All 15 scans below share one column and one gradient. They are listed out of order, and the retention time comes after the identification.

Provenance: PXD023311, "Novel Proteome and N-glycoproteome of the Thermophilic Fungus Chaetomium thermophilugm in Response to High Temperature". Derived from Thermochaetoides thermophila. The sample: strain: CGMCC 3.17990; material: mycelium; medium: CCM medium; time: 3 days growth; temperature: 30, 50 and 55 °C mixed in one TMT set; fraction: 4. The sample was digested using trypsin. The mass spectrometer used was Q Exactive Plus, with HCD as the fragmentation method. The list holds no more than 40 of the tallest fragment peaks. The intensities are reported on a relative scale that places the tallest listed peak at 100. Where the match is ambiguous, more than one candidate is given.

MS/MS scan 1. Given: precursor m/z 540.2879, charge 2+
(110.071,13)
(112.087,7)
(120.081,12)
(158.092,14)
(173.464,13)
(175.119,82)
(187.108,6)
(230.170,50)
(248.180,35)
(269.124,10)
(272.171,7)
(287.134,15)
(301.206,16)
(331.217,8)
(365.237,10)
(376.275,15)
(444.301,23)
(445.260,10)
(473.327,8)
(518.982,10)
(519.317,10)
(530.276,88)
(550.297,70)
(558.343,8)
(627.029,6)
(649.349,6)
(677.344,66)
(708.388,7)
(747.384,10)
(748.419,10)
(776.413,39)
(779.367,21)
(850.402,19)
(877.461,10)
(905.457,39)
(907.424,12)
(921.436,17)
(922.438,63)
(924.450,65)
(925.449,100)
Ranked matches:
1. [+229.1629]-AGGDFVER - 99%
Annotation:
y1: 175.12
y4: 550.30
y7: 779.37
b1: 301.21
b4: 530.28
b5: 677.34
b6: 776.41
b7: 905.46
y1-NH3: 158.09
y2-NH3: 287.13
a5: 649.35
a6: 748.42
a7: 877.46
Imm-R-NH3: 112.09
Imm-F: 120.08
intact tag: 230.17
Eluted at 12.6 min

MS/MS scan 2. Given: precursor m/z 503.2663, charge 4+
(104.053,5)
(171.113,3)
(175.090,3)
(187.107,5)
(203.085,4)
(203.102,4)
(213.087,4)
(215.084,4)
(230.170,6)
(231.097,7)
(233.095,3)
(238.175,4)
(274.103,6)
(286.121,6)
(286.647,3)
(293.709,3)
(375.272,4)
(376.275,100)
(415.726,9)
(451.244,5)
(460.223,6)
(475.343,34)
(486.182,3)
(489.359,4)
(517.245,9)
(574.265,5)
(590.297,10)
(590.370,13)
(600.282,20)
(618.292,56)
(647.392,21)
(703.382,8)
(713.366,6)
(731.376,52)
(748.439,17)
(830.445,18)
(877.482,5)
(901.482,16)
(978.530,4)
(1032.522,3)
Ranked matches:
1. [+229.1629]-DDGTIVAMTETGDVK[+229.1629] - 99%
Annotation:
y1: 376.28
y2: 475.34
y2 2+: 238.18
y3: 590.37
y4: 647.39
y5: 748.44
y6: 877.48
y7: 978.53
b2: 460.22
b3: 517.25
b4: 618.29
b5: 731.38
b6: 830.45
b7: 901.48
b8: 1032.52
b4-H2O: 600.28
b5-H2O: 713.37
a4: 590.30
a5: 703.38
int(VA): 171.11
int(AM-CO): 175.09
int(AM): 203.09
int(TE-CO): 203.10
int(TE-H2O): 213.09
int(MT-H2O): 215.08
int(TE): 231.10
int(MT): 233.10
int(DGT): 274.10
Imm-M: 104.05
intact tag: 230.17
Eluted at 23.4 min

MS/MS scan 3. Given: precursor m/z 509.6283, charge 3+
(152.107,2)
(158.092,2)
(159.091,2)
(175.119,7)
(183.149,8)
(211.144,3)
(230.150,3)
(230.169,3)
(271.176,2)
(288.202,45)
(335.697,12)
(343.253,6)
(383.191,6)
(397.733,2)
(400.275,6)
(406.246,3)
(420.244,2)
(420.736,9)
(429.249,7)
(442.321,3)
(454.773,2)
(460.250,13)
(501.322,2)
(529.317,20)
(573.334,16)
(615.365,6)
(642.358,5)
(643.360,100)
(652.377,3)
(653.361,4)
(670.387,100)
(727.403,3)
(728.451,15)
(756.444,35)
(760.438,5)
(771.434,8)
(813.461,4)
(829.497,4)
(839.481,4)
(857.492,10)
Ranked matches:
1. [+229.1629]-LGENLTPLGDLR - 99%
Annotation:
y1: 175.12
y2: 288.20
y4: 460.25
y5: 573.33
y6: 670.39
y6 2+: 335.70
y7: 771.43
b1: 343.25
b2: 400.28
b3: 529.32
b4: 643.36
b5: 756.44
b6: 857.49
y1-NH3: 158.09
y2-NH3: 271.18
y6-H2O: 652.38
y6-NH3: 653.36
b6-H2O: 839.48
a3: 501.32
a4: 615.37
a5: 728.45
a6: 829.50
int(PL-CO): 183.15
int(PL): 211.14
int(PLGD): 383.19
intact tag: 230.17
Eluted at 27.2 min

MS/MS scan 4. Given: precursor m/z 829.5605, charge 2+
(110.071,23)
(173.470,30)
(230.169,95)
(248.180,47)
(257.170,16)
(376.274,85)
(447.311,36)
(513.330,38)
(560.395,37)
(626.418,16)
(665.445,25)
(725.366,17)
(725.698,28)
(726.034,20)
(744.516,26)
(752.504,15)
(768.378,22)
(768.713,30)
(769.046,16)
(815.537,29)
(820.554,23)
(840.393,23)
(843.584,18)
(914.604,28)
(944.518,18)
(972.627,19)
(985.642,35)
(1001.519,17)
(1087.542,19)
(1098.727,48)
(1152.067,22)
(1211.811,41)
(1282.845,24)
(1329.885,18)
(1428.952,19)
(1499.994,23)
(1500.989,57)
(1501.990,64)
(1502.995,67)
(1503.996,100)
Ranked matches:
1. [+229.1629]-VK[+229.1629]EVAILAK[+229.1629] - 99%
Annotation:
y1: 376.27
y2: 447.31
y3: 560.40
y5: 744.52
y6: 843.58
y7: 972.63
y8: 1329.89
y8 2+: 665.45
b3: 815.54
b4: 914.60
b5: 985.64
b6: 1098.73
b7: 1211.81
b8: 1282.85
p-H2O 2+: 820.55
intact tag: 230.17
Eluted at 21.5 min

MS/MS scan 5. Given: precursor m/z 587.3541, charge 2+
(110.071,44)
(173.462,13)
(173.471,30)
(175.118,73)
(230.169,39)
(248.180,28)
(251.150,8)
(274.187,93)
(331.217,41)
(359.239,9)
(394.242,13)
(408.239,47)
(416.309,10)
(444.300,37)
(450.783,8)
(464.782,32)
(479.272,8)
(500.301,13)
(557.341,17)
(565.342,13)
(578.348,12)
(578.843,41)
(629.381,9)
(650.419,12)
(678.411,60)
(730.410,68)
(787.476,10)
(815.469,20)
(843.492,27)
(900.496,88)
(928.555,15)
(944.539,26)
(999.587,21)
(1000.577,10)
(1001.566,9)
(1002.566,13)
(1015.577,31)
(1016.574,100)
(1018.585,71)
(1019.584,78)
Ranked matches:
1. [+229.1629]-TLPHHIAR - 99%
Annotation:
y1: 175.12
y3: 359.24
y6: 730.41
y7: 843.49
b1: 331.22
b2: 444.30
b4: 678.41
b5: 815.47
b5 2+: 408.24
b6: 928.56
b6 2+: 464.78
b7: 999.59
b7 2+: 500.30
y4-NH3: 479.27
a2: 416.31
a4: 650.42
a5: 787.48
p-H2O 2+: 578.35
p-NH3 2+: 578.84
int(HI): 251.15
Imm-H: 110.07
intact tag: 230.17
Eluted at 7.3 min

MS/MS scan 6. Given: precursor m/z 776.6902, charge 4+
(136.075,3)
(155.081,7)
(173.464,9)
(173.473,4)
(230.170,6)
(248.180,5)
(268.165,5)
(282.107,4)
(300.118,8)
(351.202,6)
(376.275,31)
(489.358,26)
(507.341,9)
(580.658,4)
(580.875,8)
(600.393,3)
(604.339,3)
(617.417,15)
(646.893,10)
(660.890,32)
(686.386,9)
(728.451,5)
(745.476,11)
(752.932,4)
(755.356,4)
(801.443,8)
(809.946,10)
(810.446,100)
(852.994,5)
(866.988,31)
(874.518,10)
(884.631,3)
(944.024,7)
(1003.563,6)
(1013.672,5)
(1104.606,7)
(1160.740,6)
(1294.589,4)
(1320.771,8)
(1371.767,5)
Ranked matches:
1. [+229.1629]-K[+229.1629]VVVEFC[+57.0215]PSDIPGLTEEQQLK[+229.1629] - 99%
Annotation:
y1: 376.28
y2: 489.36
y3: 617.42
y4: 745.48
y5: 874.52
y6: 1003.56
y7: 1104.61
y10: 1371.77
y10 2+: 686.39
b4: 884.63
b5: 1013.67
b5 2+: 507.34
b6: 1160.74
b6 2+: 580.88
b7: 1320.77
b7 2+: 660.89
b9 2+: 752.93
b10 2+: 810.45
b11 2+: 866.99
b13 2+: 944.02
y3-NH3: 600.39
y4-NH3: 728.45
b10-H2O 2+: 801.44
int(PG): 155.08
int(IPG): 268.17
int(PSD-H2O): 282.11
int(PSD): 300.12
intact tag: 230.17
Eluted at 29.7 min

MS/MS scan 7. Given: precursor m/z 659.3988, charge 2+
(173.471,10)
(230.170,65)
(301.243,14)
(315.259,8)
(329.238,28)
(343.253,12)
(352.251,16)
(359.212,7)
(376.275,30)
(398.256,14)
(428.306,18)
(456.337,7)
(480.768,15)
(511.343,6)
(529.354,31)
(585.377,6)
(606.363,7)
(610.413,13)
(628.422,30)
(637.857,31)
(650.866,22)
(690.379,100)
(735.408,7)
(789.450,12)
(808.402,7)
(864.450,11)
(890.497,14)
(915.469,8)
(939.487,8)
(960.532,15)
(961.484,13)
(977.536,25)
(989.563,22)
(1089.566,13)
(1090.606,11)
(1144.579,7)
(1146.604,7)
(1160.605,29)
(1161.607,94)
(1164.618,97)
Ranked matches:
1. [+229.1629]-VVTVPGC[+57.0215]K[+229.1629] - 99%
Annotation:
y1: 376.28
y4: 690.38
y5: 789.45
y6: 890.50
y7: 989.56
b1: 329.24
b2: 428.31
b3: 529.35
b4: 628.42
b3-H2O: 511.34
b4-H2O: 610.41
a1: 301.24
intact tag: 230.17
Further peaks fit a co-eluting peptide: [+229.1629]-IIEETEK[+229.1629], charge 2, m/z 660.39; its peaks: b2 456.34, b3 585.38, y3 606.36, y4 735.41, y5 864.45, y6 977.54
Eluted at 17.4 min

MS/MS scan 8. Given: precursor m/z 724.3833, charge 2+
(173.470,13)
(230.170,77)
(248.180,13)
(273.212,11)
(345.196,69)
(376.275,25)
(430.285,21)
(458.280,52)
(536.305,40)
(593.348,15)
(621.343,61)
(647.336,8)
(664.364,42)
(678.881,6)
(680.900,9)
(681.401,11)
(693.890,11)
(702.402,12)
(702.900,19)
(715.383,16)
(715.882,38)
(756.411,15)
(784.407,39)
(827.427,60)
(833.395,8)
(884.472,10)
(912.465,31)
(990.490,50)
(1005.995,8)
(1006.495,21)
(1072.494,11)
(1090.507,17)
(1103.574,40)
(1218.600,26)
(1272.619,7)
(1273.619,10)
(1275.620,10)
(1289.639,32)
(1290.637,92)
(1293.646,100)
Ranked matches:
1. [+229.1629]-DLYYQC[+57.0215]K[+229.1629] - 99%
Annotation:
y1: 376.28
y2: 536.31
y3: 664.36
y4: 827.43
y5: 990.49
y6: 1103.57
b1: 345.20
b2: 458.28
b3: 621.34
b4: 784.41
b5: 912.47
b6: 1072.49
y3-NH3: 647.34
a2: 430.29
a3: 593.35
a4: 756.41
a5: 884.47
p-H2O 2+: 715.38
intact tag: 230.17
Eluted at 17.9 min

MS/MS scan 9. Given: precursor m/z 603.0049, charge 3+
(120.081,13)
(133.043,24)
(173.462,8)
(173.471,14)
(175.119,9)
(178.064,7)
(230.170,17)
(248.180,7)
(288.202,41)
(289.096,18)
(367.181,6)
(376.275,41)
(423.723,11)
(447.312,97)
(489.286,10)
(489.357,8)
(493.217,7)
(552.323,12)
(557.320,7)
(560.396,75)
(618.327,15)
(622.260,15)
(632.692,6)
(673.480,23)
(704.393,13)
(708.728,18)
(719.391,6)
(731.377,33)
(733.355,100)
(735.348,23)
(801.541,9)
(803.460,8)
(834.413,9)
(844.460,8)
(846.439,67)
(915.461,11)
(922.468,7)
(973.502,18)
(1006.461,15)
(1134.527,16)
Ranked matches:
1. [+229.1629]-STAEDLC[+57.0215]QLIAK[+229.1629] - 99%
Annotation:
y1: 376.28
y2: 447.31
y3: 560.40
y4: 673.48
y5: 801.54
b3: 489.29
b4: 618.33
b5: 733.36
b6: 846.44
b7: 1006.46
b8: 1134.53
int(C[+57.0215]Q): 289.10
Imm-C(cam): 133.04
intact tag: 230.17
Eluted at 28.1 min

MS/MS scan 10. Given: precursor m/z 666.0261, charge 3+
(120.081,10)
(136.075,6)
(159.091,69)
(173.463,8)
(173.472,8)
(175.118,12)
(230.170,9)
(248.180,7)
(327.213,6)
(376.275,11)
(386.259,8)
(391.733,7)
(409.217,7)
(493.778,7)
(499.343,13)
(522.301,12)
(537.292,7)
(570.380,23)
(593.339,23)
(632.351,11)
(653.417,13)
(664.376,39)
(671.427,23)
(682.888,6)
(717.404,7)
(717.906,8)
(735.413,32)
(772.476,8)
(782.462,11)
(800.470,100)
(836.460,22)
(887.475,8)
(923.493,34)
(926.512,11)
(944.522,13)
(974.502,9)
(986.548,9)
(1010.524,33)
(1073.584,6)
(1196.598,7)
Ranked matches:
1. [+229.1629]-GVLATEWSSTAAALAYR - 99%
Annotation:
y1: 175.12
y3: 409.22
y4: 522.30
y5: 593.34
y6: 664.38
y7: 735.41
y8: 836.46
y9: 923.49
y10: 1010.52
y11: 1196.60
b2: 386.26
b3: 499.34
b4: 570.38
b5: 671.43
b6: 800.47
b7: 986.55
b8: 1073.58
b5-H2O: 653.42
b6-H2O: 782.46
a6: 772.48
Imm-Y: 136.08
Imm-W: 159.09
intact tag: 230.17
Eluted at 32.3 min

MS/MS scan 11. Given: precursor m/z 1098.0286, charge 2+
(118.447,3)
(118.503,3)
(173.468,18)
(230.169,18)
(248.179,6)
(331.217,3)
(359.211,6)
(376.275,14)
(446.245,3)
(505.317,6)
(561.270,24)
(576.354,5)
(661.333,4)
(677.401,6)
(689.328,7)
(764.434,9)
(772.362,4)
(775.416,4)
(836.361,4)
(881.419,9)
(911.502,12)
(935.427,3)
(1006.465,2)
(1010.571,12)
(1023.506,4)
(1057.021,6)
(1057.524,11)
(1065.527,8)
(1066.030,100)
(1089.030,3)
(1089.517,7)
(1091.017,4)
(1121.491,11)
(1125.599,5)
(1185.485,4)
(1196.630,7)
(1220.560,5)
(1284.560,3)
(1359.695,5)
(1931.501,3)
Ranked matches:
1. [+229.1629]-ESDQM[+15.9949]YADVFSTAEK[+229.1629] - 99%
Annotation:
y1: 376.28
y2: 505.32
y3: 576.35
y4: 677.40
y5: 764.43
y6: 911.50
y7: 1010.57
y8: 1125.60
y9: 1196.63
y10: 1359.70
b1: 359.21
b2: 446.25
b3: 561.27
b4: 689.33
b5: 836.36
b8: 1185.49
b9: 1284.56
b5-CH4SO: 772.36
b6-CH4SO: 935.43
b7-CH4SO: 1006.47
b8-CH4SO: 1121.49
b9-CH4SO: 1220.56
a1: 331.22
a4: 661.33
p-CH4SO 2+: 1066.03
p-H2O 2+: 1089.03
p-NH3 2+: 1089.52
intact tag: 230.17
Eluted at 23.4 min

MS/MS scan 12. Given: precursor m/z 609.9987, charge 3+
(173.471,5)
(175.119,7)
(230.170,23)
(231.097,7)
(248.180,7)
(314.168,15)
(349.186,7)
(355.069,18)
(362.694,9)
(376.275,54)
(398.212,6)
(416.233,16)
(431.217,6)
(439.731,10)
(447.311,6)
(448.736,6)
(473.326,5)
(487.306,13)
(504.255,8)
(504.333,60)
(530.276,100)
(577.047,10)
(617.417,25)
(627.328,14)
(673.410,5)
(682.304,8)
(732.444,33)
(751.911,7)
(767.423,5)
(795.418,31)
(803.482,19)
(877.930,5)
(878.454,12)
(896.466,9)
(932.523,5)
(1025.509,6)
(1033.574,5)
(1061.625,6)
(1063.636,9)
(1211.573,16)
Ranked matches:
1. [+229.1629]-ADNPPATEADLQK[+229.1629] - 99%
Annotation:
y1: 376.28
y2: 504.33
y3: 617.42
y4: 732.44
y5: 803.48
y6: 932.52
y7: 1033.57
b2: 416.23
b3: 530.28
b4: 627.33
b6: 795.42
b7: 896.47
b8: 1025.51
b10: 1211.57
y2-NH3: 487.31
b7-H2O: 878.45
a6: 767.42
int(TE): 231.10
intact tag: 230.17
Eluted at 15.0 min

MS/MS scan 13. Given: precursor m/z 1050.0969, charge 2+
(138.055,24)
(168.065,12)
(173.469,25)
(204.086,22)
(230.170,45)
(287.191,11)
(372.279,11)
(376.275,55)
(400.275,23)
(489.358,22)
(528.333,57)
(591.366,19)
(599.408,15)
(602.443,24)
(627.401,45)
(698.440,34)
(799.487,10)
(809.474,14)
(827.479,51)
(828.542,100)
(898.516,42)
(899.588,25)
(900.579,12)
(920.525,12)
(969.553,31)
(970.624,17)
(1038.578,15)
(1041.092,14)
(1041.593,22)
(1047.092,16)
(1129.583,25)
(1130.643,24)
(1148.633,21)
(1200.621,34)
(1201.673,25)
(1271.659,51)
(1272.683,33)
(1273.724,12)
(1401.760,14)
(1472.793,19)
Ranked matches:
1. [+229.1629]-GLQVAEAAC[+57.0215]AAPELLK[+229.1629] - 99%
Annotation:
y1: 376.28
y2: 489.36
y3: 602.44
y5: 828.54
y8: 1130.64
y9: 1201.67
y11: 1401.76
y12: 1472.79
b1: 287.19
b2: 400.28
b3: 528.33
b4: 627.40
b5: 698.44
b6: 827.48
b7: 898.52
b8: 969.55
b9: 1129.58
b10: 1200.62
b11: 1271.66
b6-H2O: 809.47
a2: 372.28
a4: 599.41
a6: 799.49
p-H2O 2+: 1041.09
p-NH3 2+: 1041.59
intact tag: 230.17
Eluted at 28.3 min

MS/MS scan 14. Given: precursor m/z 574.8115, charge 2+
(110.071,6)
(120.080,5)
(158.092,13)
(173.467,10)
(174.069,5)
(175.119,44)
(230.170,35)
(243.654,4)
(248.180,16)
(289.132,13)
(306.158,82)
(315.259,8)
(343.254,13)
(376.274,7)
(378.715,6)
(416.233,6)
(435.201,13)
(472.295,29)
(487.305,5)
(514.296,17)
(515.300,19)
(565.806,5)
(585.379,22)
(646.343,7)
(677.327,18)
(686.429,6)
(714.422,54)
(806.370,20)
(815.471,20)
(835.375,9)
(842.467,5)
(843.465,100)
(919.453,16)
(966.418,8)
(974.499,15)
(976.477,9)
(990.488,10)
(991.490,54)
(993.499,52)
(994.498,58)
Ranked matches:
1. [+229.1629]-LEIEEMR - 99%
Annotation:
y1: 175.12
y2: 306.16
y3: 435.20
y5: 677.33
y6: 806.37
b1: 343.25
b2: 472.30
b3: 585.38
b4: 714.42
b5: 843.47
b6: 974.50
y1-NH3: 158.09
y2-NH3: 289.13
a1: 315.26
a4: 686.43
a5: 815.47
p-H2O 2+: 565.81
intact tag: 230.17
Eluted at 21.2 min

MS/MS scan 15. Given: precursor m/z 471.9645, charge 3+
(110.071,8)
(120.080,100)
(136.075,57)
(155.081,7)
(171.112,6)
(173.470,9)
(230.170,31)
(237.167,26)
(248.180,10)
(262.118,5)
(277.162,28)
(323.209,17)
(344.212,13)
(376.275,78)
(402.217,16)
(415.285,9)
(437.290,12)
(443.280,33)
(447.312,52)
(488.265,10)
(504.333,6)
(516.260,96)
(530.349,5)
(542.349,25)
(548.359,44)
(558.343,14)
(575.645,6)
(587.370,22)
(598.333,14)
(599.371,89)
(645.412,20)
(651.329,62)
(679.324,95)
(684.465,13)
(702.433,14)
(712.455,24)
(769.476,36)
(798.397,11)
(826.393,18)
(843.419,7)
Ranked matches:
1. [+229.1629]-NVVGLGPTAK[+229.1629] - 99%
Annotation:
y1: 376.28
y2: 447.31
y3: 548.36
y4: 645.41
y4 2+: 323.21
y5: 702.43
b1: 344.21
b2: 443.28
b3: 542.35
b4: 599.37
b5: 712.46
b6: 769.48
y3-H2O: 530.35
a2: 415.29
intact tag: 230.17
Eluted at 18.2 min